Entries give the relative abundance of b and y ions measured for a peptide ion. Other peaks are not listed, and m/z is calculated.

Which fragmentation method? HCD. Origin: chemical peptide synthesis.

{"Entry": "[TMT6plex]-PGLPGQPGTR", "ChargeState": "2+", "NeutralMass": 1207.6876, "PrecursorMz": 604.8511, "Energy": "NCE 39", "ms2": [[175.119, 59, "y1"], [276.167, 3, "y2"], [327.223, 1, "b1"], [333.188, 2, "y3"], [384.244, 54, "b2"], [430.241, 33, "y4"], [497.328, 100, "b3"], [558.299, 4, "y5"], [594.381, 2, "b4"], [615.321, 6, "y6"], [651.403, 18, "b5"], [712.374, 81, "y7"], [779.461, 48, "b6"], [825.458, 6, "y8"], [882.479, 16, "y9"], [933.536, 3, "b8"]]}

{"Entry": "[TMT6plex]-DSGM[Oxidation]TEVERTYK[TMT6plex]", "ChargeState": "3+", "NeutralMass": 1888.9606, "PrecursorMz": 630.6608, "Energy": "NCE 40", "ms2": [[345.197, 51, "b1"], [376.276, 63, "y1"], [398.748, 47, "y4(2+)"], [432.229, 14, "b2"], [463.269, 6, "y5(2+)"], [489.251, 27, "b3"], [512.803, 60, "y6(2+)"], [539.339, 63, "y2"], [577.324, 100, "y7(2+)"], [625.798, 2, "b9(2+)"], [627.848, 35, "y8(2+)"], [636.286, 13, "b4"], [640.387, 79, "y3"], [737.334, 8, "b5"], [773.393, 6, "y11(2+)"], [796.488, 5, "y4"], [866.376, 14, "b6"], [925.530, 5, "y5"], [965.445, 4, "b7"], [1024.599, 3, "y6"], [1254.689, 3, "y8"], [1514.699, 17, "b11"]]}

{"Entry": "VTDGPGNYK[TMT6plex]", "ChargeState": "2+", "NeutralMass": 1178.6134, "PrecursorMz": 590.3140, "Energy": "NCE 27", "ms2": [[201.123, 27, "b2"], [373.172, 11, "b4"], [376.276, 100, "y1"], [404.232, 45, "y5(2+)"], [432.742, 27, "y6(2+)"], [490.256, 16, "y7(2+)"], [539.339, 67, "y2"], [653.382, 17, "y3"], [710.403, 13, "y4"], [807.456, 19, "y5"], [864.478, 9, "y6"], [979.505, 9, "y7"]]}

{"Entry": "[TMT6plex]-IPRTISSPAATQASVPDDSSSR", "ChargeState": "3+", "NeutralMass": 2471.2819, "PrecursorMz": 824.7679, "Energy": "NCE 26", "ms2": [[175.119, 3, "y1"], [343.254, 14, "b1"], [349.232, 2, "b4(2+)"], [382.164, 20, "y7(2+)"], [431.699, 3, "y8(2+)"], [436.215, 33, "y4"], [492.806, 6, "b7(2+)"], [551.242, 22, "y5"], [576.851, 10, "b9(2+)"], [612.369, 22, "b10(2+)"], [625.286, 3, "y12(2+)"], [662.893, 28, "b11(2+)"], [666.269, 2, "y6"], [726.922, 54, "b12(2+)"], [744.850, 3, "y15(2+)"], [762.441, 68, "b13(2+)"], [763.322, 100, "y7"], [805.957, 50, "b14(2+)"], [855.491, 73, "b15(2+)"], [862.390, 11, "y8"], [949.422, 30, "y9"], [961.531, 15, "b17(2+)"], [984.604, 3, "b7"], [1019.044, 21, "b18(2+)"], [1020.459, 23, "y10"], [1065.525, 10, "y21(2+)"], [1148.518, 5, "y11"], [1152.694, 3, "b9"], [1223.731, 4, "b10"], [1249.566, 3, "y12"], [1324.779, 3, "b11"]]}

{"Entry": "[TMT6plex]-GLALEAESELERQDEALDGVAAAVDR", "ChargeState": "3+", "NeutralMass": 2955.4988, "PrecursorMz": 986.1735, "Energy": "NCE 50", "ms2": [[175.119, 100, "y1"], [195.111, 1, "y3(2+)"], [266.148, 2, "y5(2+)"], [287.192, 73, "b1"], [290.146, 10, "y2"], [389.214, 5, "y3"], [400.276, 70, "b2"], [460.251, 8, "y4"], [471.313, 86, "b3"], [531.289, 6, "y5"], [584.397, 46, "b4"], [602.326, 6, "y6"], [701.394, 1, "y7"], [713.440, 59, "b5"], [758.416, 34, "y8"], [764.414, 2, "b12(2+)"], [784.477, 21, "b6"], [873.442, 3, "y9"], [885.957, 9, "b14(2+)"], [913.519, 13, "b7"], [950.479, 4, "b15(2+)"], [985.997, 1, "b16(2+)"], [986.527, 3, "y10"], [1000.551, 5, "b8"], [1057.564, 3, "y11"], [1128.563, 1, "b19(2+)"], [1129.594, 5, "b9"], [1186.606, 2, "y12"], [1242.678, 1, "b10"]]}